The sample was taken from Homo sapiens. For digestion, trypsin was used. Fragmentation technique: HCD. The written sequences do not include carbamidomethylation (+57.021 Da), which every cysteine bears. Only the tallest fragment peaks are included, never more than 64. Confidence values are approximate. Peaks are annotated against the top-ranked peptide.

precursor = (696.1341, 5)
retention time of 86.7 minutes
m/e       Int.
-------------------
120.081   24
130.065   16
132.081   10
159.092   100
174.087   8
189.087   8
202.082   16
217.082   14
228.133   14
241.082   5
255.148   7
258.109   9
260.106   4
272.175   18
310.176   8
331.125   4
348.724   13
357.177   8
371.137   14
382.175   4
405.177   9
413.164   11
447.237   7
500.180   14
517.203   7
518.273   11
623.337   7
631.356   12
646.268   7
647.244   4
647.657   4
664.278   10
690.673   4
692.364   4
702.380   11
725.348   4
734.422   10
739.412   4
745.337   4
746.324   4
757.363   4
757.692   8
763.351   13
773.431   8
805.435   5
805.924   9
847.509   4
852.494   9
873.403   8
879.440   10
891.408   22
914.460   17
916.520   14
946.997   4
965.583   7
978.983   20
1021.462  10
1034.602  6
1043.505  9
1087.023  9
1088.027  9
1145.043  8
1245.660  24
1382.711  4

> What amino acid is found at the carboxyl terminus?
Lysine, i.e. K.

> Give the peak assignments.
y_2 310.176, y_3 447.237, y_4 518.273, y_5 631.356, y_7 773.431, y_11 1245.660, y_11++ 623.337, y_12 1382.711, y_14++ 805.435, y_16++ 914.460, y_17++ 978.983, y_18++ 1043.505, y_19++ 1087.023, b_2 260.106, b_4 517.203, b_5 664.278, b_6 763.351, b_7 891.408, y_13-H2O++ 739.412, b_3-NH3 371.137, b_4-NH3 500.180, b_5-H2O 646.268, b_5-NH3 647.244, b_6-H2O 745.337, b_6-NH3 746.324, b_7-H2O 873.403, int. NS-CO 174.087, int. SE-CO 189.087, int. NS 202.082, int. SE 217.082, int. VQ 228.133, int. QE 258.109, int. NSE 331.125, int. QEF 405.177, imm F 120.081, imm W 159.092

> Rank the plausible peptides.
QMQEFVQWLNSEEAM[+15.9949]NLHPVEFAALAHYK [0.99]

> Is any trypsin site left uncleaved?
Count: 0.

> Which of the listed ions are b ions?
b2, b4, b5, b6 and b7.